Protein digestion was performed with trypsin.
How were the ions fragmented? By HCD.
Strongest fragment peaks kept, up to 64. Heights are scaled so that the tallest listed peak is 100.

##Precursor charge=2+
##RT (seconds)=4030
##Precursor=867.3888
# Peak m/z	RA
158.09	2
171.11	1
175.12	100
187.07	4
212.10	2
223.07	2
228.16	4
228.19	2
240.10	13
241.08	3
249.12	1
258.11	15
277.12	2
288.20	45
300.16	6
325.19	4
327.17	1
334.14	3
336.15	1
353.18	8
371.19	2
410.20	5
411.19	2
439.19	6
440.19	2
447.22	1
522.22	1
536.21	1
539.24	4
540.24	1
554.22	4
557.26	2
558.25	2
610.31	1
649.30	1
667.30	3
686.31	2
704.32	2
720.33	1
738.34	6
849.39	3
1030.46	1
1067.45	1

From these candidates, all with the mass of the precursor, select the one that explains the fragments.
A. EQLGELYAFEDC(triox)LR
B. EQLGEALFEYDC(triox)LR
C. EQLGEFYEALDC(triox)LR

Chosen: C (EQLGEFYEALDC(triox)LR). Matched b and y ions stand at 7 for A, 7 for B and 12 for C.

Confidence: probable
What each peak is:
y1 175.12
y2 288.20
b2 258.11
b2-H2O 240.10
b3-H2O 353.18
LGE internal 300.16
y6 738.34
y3 439.19
b4-H2O 410.20
y4 554.22
GE internal 187.07
b5-H2O 539.24
b7-H2O 849.39
GEF internal 334.14
y5 667.30
b2-NH3 241.08
b4-NH3 411.19
y1-NH3 158.09
b3 371.19
b6-H2O 686.31
EF internal 277.12
b5 557.26
b6 704.32
LGEF internal 447.22
EF-CO internal 249.12
b9 1067.45
y5-H2O 649.30
LG internal 171.11
y4-H2O 536.21
y8 1030.46
y6-H2O 720.33